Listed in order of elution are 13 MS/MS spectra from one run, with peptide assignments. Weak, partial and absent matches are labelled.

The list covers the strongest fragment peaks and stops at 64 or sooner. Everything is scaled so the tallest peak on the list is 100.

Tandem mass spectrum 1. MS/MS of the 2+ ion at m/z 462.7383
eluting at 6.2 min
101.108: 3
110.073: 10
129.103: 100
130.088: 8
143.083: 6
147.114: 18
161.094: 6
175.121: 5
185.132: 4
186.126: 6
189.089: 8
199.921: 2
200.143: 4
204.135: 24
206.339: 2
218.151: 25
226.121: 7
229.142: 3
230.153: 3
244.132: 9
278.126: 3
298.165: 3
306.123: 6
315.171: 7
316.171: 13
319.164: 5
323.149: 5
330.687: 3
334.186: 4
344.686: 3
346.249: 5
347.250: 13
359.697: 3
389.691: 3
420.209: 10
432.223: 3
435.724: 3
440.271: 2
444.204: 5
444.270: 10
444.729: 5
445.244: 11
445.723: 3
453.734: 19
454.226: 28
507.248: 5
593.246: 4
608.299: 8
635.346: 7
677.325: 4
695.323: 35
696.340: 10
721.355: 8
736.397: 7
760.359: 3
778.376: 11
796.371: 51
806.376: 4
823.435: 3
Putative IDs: not identified

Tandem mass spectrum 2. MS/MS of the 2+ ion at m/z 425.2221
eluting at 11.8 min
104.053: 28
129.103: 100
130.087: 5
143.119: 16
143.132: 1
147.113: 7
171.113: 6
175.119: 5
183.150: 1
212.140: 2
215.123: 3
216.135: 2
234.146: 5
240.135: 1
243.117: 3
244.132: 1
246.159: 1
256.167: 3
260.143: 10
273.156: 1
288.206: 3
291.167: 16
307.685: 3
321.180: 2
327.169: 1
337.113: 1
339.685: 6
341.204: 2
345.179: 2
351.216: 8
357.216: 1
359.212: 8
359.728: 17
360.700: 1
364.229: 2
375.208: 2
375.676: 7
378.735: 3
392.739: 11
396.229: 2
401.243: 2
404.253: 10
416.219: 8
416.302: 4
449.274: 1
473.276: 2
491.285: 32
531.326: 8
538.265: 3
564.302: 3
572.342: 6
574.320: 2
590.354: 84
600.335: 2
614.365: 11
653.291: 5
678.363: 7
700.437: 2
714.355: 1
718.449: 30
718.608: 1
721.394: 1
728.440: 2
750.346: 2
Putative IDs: unknown
Several fragments fit a peptide of similar m/z: MKVSIGSK, 2+, precursor 425.25. Ions: y(1) 147.11, y(2) 234.15, b(2) 260.14, y(3) 291.17, b(3) 359.21, y(4) 404.25, y(5) 491.29, y(6) 590.35, y(7) 718.45

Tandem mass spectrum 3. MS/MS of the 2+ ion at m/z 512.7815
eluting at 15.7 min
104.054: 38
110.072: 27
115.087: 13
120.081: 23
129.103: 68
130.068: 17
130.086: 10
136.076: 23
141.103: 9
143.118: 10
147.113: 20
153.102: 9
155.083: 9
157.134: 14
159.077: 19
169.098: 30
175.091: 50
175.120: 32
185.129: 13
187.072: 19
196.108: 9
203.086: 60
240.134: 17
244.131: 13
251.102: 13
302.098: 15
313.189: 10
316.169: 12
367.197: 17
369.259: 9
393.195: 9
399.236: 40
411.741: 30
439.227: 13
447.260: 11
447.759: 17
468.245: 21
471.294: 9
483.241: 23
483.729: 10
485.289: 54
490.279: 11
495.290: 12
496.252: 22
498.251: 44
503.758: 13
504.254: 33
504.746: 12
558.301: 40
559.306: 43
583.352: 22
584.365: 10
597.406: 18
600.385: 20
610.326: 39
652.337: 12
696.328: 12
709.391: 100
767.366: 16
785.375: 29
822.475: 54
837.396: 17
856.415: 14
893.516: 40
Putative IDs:
1. MALLHFHR - unlikely
Ions assigned:
104.054: 38 "imm(M)"
110.072: 27 "imm(H)"
115.087: 13 "unassigned"
120.081: 23 "imm(F)"
129.103: 68 "unassigned"
130.068: 17 "unassigned"
130.086: 10 "unassigned"
136.076: 23 "unassigned"
141.103: 9 "unassigned"
143.118: 10 "unassigned"
147.113: 20 "unassigned"
153.102: 9 "unassigned"
155.083: 9 "unassigned"
157.134: 14 "unassigned"
159.077: 19 "unassigned"
169.098: 30 "unassigned"
175.091: 50 "a(2)"
175.120: 32 "y(1)"
185.129: 13 "unassigned"
187.072: 19 "unassigned"
196.108: 9 "unassigned"
203.086: 60 "b(2)"
240.134: 17 "unassigned"
244.131: 13 "unassigned"
251.102: 13 "unassigned"
302.098: 15 "unassigned"
313.189: 10 "unassigned"
316.169: 12 "b(3)"
367.197: 17 "unassigned"
369.259: 9 "unassigned"
393.195: 9 "unassigned"
399.236: 40 "unassigned"
411.741: 30 "y(6)(2+)"
439.227: 13 "unassigned"
447.260: 11 "y(7)(2+)"
447.759: 17 "unassigned"
468.245: 21 "unassigned"
471.294: 9 "unassigned"
483.241: 23 "unassigned"
483.729: 10 "unassigned"
485.289: 54 "unassigned"
490.279: 11 "unassigned"
495.290: 12 "unassigned"
496.252: 22 "unassigned"
498.251: 44 "unassigned"
503.758: 13 "unassigned"
504.254: 33 "unassigned"
504.746: 12 "unassigned"
558.301: 40 "unassigned"
559.306: 43 "unassigned"
583.352: 22 "unassigned"
584.365: 10 "unassigned"
597.406: 18 "unassigned"
600.385: 20 "unassigned"
610.326: 39 "unassigned"
652.337: 12 "unassigned"
696.328: 12 "unassigned"
709.391: 100 "y(5)"
767.366: 16 "unassigned"
785.375: 29 "unassigned"
822.475: 54 "y(6)"
837.396: 17 "unassigned"
856.415: 14 "unassigned"
893.516: 40 "y(7)"

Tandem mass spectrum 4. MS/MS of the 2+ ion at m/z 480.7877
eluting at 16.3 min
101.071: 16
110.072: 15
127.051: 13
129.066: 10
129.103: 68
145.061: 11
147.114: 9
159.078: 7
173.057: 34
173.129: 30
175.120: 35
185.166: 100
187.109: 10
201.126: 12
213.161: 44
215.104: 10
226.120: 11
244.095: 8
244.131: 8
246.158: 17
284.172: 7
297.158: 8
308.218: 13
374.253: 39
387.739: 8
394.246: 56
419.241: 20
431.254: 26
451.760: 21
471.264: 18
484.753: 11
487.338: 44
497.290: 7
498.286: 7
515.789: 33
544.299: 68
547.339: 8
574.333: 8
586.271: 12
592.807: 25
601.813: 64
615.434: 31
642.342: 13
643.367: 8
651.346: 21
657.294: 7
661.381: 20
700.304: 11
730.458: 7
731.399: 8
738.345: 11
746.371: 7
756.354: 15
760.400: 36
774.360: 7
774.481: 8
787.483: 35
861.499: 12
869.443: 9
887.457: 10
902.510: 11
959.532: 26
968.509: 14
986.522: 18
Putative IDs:
1. VSLNKPFR - probable
Calculated mass: 959.5553 Da | Share of listed intensity explained: 11% | Order taken from the database: P6-F7
Ions assigned:
101.071: 16 "unassigned"
110.072: 15 "unassigned"
127.051: 13 "unassigned"
129.066: 10 "unassigned"
129.103: 68 "unassigned"
145.061: 11 "unassigned"
147.114: 9 "unassigned"
159.078: 7 "unassigned"
173.057: 34 "unassigned"
173.129: 30 "unassigned"
175.120: 35 "y(1)"
185.166: 100 "unassigned"
187.109: 10 "b(2)"
201.126: 12 "unassigned"
213.161: 44 "unassigned"
215.104: 10 "unassigned"
226.120: 11 "unassigned"
244.095: 8 "unassigned"
244.131: 8 "unassigned"
246.158: 17 "unassigned"
284.172: 7 "unassigned"
297.158: 8 "unassigned"
308.218: 13 "unassigned"
374.253: 39 "unassigned"
387.739: 8 "y(6)(2+)"
394.246: 56 "unassigned"
419.241: 20 "y(3)"
431.254: 26 "y(7)(2+)"
451.760: 21 "unassigned"
471.264: 18 "unassigned"
484.753: 11 "unassigned"
487.338: 44 "unassigned"
497.290: 7 "unassigned"
498.286: 7 "unassigned"
515.789: 33 "unassigned"
544.299: 68 "unassigned"
547.339: 8 "y(4)"
574.333: 8 "unassigned"
586.271: 12 "unassigned"
592.807: 25 "unassigned"
601.813: 64 "unassigned"
615.434: 31 "unassigned"
642.342: 13 "unassigned"
643.367: 8 "unassigned"
651.346: 21 "unassigned"
657.294: 7 "unassigned"
661.381: 20 "y(5)"
700.304: 11 "unassigned"
730.458: 7 "unassigned"
731.399: 8 "unassigned"
738.345: 11 "unassigned"
746.371: 7 "unassigned"
756.354: 15 "unassigned"
760.400: 36 "unassigned"
774.360: 7 "unassigned"
774.481: 8 "unassigned"
787.483: 35 "unassigned"
861.499: 12 "y(7)"
869.443: 9 "unassigned"
887.457: 10 "unassigned"
902.510: 11 "unassigned"
959.532: 26 "unassigned"
968.509: 14 "unassigned"
986.522: 18 "unassigned"

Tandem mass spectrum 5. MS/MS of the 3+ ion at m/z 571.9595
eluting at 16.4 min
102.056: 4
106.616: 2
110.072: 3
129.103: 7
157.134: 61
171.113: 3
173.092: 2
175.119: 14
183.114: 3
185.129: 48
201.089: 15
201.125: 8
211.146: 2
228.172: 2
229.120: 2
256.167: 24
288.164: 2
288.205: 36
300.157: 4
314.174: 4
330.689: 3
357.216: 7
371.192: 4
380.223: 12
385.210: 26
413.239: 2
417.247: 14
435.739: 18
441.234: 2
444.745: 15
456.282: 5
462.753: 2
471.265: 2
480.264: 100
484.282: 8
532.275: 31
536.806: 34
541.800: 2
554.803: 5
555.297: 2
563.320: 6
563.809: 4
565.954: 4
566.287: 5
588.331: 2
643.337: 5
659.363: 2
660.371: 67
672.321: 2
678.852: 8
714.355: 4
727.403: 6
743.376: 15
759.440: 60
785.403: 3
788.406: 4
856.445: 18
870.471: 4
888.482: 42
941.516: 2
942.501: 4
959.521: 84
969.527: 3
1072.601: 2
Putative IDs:
1. EVEAGRFHEALYHR - likely
Ions assigned:
102.056: 4 "a(1)"
106.616: 2 "unassigned"
110.072: 3 "imm(H)"
129.103: 7 "unassigned"
157.134: 61 "unassigned"
171.113: 3 "unassigned"
173.092: 2 "unassigned"
175.119: 14 "y(1)"
183.114: 3 "unassigned"
185.129: 48 "unassigned"
201.089: 15 "unassigned"
201.125: 8 "a(2)"
211.146: 2 "unassigned"
228.172: 2 "unassigned"
229.120: 2 "b(2)"
256.167: 24 "unassigned"
288.164: 2 "unassigned"
288.205: 36 "unassigned"
300.157: 4 "unassigned"
314.174: 4 "unassigned"
330.689: 3 "unassigned"
357.216: 7 "unassigned"
371.192: 4 "unassigned"
380.223: 12 "unassigned"
385.210: 26 "unassigned"
413.239: 2 "unassigned"
417.247: 14 "unassigned"
435.739: 18 "unassigned"
441.234: 2 "unassigned"
444.745: 15 "unassigned"
456.282: 5 "unassigned"
462.753: 2 "unassigned"
471.265: 2 "unassigned"
480.264: 100 "unassigned"
484.282: 8 "unassigned"
532.275: 31 "unassigned"
536.806: 34 "unassigned"
541.800: 2 "unassigned"
554.803: 5 "unassigned"
555.297: 2 "unassigned"
563.320: 6 "unassigned"
563.809: 4 "unassigned"
565.954: 4 "p-H2O(3+)"
566.287: 5 "p-NH3(3+)"
588.331: 2 "y(4)"
643.337: 5 "y(10)(2+)"
659.363: 2 "y(5)"
660.371: 67 "unassigned"
672.321: 2 "unassigned"
678.852: 8 "y(11)(2+)"
714.355: 4 "unassigned"
727.403: 6 "unassigned"
743.376: 15 "y(12)(2+)"
759.440: 60 "unassigned"
785.403: 3 "unassigned"
788.406: 4 "y(6)"
856.445: 18 "unassigned"
870.471: 4 "unassigned"
888.482: 42 "unassigned"
941.516: 2 "unassigned"
942.501: 4 "unassigned"
959.521: 84 "unassigned"
969.527: 3 "unassigned"
1072.601: 2 "unassigned"
Further peaks fit a co-eluting peptide: ALAEVKDEIR, 2+, precursor 572.32. Ions: b(2) 185.13, b(3) 256.17, y(2) 288.21, b(4) 385.21, y(3) 417.25, b(5) 484.28, y(4) 532.28, y(5) 660.37, b(7) 727.40, y(6) 759.44, b(8) 856.45, y(7) 888.48, y(8) 959.52, b(9) 969.53, y(9) 1072.60

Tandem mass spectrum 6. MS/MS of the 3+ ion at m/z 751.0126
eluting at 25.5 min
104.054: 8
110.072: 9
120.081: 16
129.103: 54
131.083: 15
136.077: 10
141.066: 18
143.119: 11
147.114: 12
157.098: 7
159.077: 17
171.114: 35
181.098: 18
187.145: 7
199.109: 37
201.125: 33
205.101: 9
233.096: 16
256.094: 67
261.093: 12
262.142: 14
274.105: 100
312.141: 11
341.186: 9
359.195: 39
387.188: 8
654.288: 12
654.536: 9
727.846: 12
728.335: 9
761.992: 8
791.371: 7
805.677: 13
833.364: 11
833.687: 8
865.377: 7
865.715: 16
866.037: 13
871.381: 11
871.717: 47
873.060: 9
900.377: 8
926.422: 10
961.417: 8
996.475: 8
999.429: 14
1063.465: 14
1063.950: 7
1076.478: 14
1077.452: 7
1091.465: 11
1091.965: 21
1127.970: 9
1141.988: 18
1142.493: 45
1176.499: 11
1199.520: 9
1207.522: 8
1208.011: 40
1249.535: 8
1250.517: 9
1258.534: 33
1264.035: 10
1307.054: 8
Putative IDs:
1. EMFVYKENFENNTHSFSK - unlikely
Ions assigned:
104.054: 8 "imm(M)"
110.072: 9 "imm(H)"
120.081: 16 "imm(F)"
129.103: 54 "y(1)-H2O"
131.083: 15 "unassigned"
136.077: 10 "imm(Y)"
141.066: 18 "unassigned"
143.119: 11 "unassigned"
147.114: 12 "y(1)"
157.098: 7 "unassigned"
159.077: 17 "unassigned"
171.114: 35 "unassigned"
181.098: 18 "unassigned"
187.145: 7 "unassigned"
199.109: 37 "unassigned"
201.125: 33 "unassigned"
205.101: 9 "unassigned"
233.096: 16 "a(2)"
256.094: 67 "unassigned"
261.093: 12 "b(2)"
262.142: 14 "unassigned"
274.105: 100 "unassigned"
312.141: 11 "unassigned"
341.186: 9 "unassigned"
359.195: 39 "unassigned"
387.188: 8 "unassigned"
654.288: 12 "y(11)-NH3(2+)"
654.536: 9 "unassigned"
727.846: 12 "unassigned"
728.335: 9 "unassigned"
761.992: 8 "unassigned"
791.371: 7 "y(13)(2+)"
805.677: 13 "unassigned"
833.364: 11 "unassigned"
833.687: 8 "unassigned"
865.377: 7 "unassigned"
865.715: 16 "unassigned"
866.037: 13 "unassigned"
871.381: 11 "unassigned"
871.717: 47 "unassigned"
873.060: 9 "unassigned"
900.377: 8 "unassigned"
926.422: 10 "unassigned"
961.417: 8 "unassigned"
996.475: 8 "unassigned"
999.429: 14 "unassigned"
1063.465: 14 "y(9)"
1063.950: 7 "unassigned"
1076.478: 14 "unassigned"
1077.452: 7 "unassigned"
1091.465: 11 "unassigned"
1091.965: 21 "unassigned"
1127.970: 9 "unassigned"
1141.988: 18 "unassigned"
1142.493: 45 "unassigned"
1176.499: 11 "unassigned"
1199.520: 9 "unassigned"
1207.522: 8 "unassigned"
1208.011: 40 "unassigned"
1249.535: 8 "unassigned"
1250.517: 9 "unassigned"
1258.534: 33 "unassigned"
1264.035: 10 "unassigned"
1307.054: 8 "unassigned"

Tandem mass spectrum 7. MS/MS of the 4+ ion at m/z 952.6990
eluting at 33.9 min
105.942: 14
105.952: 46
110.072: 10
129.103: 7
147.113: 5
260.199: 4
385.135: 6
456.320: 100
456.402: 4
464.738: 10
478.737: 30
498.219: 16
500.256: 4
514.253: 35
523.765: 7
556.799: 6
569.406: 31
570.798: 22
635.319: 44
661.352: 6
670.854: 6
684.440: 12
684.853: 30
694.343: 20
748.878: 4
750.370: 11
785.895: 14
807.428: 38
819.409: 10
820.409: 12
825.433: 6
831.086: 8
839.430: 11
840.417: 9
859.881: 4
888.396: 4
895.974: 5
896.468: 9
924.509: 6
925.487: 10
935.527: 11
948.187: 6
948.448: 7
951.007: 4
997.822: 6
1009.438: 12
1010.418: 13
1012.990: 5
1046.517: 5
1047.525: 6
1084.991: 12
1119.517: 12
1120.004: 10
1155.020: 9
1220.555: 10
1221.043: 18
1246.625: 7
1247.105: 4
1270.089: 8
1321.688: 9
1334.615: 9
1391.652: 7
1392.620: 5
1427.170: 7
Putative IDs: not identified

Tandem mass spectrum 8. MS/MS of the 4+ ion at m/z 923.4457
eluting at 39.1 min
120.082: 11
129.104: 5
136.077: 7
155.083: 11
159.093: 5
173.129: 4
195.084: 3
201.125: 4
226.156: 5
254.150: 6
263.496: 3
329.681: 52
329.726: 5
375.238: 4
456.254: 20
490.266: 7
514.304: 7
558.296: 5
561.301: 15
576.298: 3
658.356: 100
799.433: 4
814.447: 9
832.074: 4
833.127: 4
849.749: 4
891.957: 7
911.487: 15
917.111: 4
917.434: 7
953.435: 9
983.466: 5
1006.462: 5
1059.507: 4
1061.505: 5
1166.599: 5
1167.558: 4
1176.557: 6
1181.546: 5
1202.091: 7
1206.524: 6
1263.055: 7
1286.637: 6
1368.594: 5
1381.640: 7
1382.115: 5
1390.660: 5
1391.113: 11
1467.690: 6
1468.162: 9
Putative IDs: no reliable match

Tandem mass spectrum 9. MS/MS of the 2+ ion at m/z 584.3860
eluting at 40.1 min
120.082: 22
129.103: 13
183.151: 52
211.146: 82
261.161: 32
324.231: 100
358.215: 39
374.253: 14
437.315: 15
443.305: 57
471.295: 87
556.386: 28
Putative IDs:
1. VVRTKLLNPK - possible
Ions assigned:
120.082: 22 "unassigned"
129.103: 13 "y(1)-H2O"
183.151: 52 "unassigned"
211.146: 82 "unassigned"
261.161: 32 "unassigned"
324.231: 100 "unassigned"
358.215: 39 "y(3)"
374.253: 14 "unassigned"
437.315: 15 "unassigned"
443.305: 57 "unassigned"
471.295: 87 "y(4)"
556.386: 28 "unassigned"

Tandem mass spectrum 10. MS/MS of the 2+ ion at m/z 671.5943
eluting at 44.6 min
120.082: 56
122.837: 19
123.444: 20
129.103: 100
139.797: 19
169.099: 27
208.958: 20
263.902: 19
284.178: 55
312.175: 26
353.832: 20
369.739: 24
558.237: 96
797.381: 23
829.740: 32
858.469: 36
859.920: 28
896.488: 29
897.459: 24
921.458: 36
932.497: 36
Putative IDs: unidentified

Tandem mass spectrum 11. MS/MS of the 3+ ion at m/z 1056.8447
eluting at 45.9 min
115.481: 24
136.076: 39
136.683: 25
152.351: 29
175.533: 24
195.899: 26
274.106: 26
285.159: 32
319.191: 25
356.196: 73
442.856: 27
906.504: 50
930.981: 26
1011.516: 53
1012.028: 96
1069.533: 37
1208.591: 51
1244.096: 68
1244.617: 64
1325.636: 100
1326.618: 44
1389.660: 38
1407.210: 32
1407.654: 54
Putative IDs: unidentified

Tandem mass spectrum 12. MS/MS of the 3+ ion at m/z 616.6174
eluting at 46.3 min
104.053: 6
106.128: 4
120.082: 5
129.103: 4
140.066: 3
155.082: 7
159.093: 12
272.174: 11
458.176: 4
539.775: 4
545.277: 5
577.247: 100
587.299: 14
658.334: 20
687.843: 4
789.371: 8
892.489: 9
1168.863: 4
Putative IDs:
1. AGAWGMAIDDAMAWEPR - probable
Calculated mass: 1846.8131 Da | Share of listed intensity explained: 31% | Order taken from the database: A1-A11, W14-E15, P16-R17
Ions assigned:
104.053: 6 "imm(M)"
106.128: 4 "unassigned"
120.082: 5 "unassigned"
129.103: 4 "unassigned"
140.066: 3 "unassigned"
155.082: 7 "unassigned"
159.093: 12 "imm(W)"
272.174: 11 "y(2)"
458.176: 4 "unassigned"
539.775: 4 "unassigned"
545.277: 5 "unassigned"
577.247: 100 "unassigned"
587.299: 14 "y(4)"
658.334: 20 "y(5)"
687.843: 4 "unassigned"
789.371: 8 "y(6)"
892.489: 9 "unassigned"
1168.863: 4 "unassigned"

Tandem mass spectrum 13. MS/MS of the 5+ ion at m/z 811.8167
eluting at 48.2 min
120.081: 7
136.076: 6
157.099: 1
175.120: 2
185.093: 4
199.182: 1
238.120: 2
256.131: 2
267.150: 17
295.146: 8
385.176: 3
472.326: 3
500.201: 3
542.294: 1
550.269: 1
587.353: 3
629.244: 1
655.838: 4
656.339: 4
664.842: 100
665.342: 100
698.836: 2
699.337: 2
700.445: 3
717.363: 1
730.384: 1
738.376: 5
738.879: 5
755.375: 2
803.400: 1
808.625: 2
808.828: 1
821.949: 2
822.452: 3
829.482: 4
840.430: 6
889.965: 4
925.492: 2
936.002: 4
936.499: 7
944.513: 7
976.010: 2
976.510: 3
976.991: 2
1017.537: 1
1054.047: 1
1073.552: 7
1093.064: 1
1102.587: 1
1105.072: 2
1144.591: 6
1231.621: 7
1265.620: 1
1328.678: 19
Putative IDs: unidentified
Several fragments fit a peptide of similar m/z: FFPSAEDEIDALLR, 2+, precursor 811.91. Ions: y(1) 175.12, b(2) 295.15, y(4) 472.33, b(5) 550.27, y(5) 587.35, y(7) 829.48, y(9) 1073.55, y(10) 1144.59, y(11) 1231.62, y(12) 1328.68

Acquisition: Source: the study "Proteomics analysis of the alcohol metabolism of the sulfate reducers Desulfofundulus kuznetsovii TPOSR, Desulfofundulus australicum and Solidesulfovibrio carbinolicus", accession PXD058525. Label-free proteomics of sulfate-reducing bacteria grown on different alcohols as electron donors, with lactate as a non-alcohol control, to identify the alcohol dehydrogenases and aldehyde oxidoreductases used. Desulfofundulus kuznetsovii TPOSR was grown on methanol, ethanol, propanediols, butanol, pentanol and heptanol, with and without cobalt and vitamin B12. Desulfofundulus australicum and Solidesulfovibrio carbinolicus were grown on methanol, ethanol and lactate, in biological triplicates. Proteolytic enzyme: trypsin. Measured on Orbitrap Exploris 480 (HCD).